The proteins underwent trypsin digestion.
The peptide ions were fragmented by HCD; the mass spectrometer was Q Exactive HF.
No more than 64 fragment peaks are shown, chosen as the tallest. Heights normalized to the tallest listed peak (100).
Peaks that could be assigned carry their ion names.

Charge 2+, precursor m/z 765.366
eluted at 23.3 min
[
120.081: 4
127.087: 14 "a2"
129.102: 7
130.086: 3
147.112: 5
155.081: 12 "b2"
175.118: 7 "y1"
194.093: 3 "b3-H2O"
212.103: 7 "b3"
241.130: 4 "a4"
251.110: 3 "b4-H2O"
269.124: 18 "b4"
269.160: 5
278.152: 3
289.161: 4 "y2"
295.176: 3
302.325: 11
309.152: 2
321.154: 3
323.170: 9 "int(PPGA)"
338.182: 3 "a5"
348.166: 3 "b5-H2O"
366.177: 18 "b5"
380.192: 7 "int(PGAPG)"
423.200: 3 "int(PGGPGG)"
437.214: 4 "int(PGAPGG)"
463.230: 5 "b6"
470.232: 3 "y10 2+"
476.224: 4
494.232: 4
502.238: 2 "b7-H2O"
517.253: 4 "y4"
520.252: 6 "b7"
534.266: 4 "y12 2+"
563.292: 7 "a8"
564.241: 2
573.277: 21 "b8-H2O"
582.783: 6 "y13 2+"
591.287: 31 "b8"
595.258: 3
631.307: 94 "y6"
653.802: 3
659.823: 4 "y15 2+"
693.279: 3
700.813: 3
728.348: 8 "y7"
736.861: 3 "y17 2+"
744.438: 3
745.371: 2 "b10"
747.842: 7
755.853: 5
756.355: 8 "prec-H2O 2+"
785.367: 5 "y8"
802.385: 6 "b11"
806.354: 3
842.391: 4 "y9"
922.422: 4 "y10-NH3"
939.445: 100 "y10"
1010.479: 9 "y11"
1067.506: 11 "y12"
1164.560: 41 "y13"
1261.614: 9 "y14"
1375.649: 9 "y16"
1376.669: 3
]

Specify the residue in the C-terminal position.
The residue is arginine (R).

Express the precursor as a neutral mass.
Applying (m/z − 1.00728) × 2 yields 1528.717 Da.

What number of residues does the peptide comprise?
A total of 18 residues.

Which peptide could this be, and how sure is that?
GPGGPPGAPGGPGGPMNR
Est. probability: 99%

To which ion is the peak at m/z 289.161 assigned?
m/z 289.161: y2, the last 2 residues (NR), charge 1+.

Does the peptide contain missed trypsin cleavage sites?
It has none.